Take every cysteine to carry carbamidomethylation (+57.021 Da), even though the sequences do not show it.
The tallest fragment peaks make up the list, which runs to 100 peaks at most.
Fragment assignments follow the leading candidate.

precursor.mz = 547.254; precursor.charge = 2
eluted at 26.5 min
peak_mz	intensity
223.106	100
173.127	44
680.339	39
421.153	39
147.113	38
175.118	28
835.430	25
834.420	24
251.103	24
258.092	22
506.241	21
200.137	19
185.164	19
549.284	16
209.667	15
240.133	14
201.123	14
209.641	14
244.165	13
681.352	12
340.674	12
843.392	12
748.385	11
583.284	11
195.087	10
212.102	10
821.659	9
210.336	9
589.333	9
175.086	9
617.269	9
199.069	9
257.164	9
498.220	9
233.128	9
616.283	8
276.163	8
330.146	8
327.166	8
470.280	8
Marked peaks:
223.106 → a(2)
680.339 → y(5)
421.153 → int(YPC)
147.113 → y(1)
251.103 → b(2)
340.674 → y(5)(2+)
843.392 → y(6)
583.284 → y(4)
Call: SYYPCYLK
Match confidence: 95%
Alternatives: nothing close
Molecular formula: C52H72N10O14S | Calculated mass: 1092.4950 Da | Bonds covered: 4 of 7 | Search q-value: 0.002 | From protein: Protein DOP1B (DOP1B, Q9Y3R5) | Residues: 1325-1332 | Protein's organism: Homo sapiens | Order taken from the database: S1-Y2, C5-L7

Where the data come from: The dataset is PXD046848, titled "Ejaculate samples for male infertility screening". organism=Homo sapiens. Sample details: material: whole ejaculate; clinical group: healthy normozoospermic fertile. The protein sample was treated with trypsin for digestion. The experiment used Q Exactive HF as its mass spectrometer.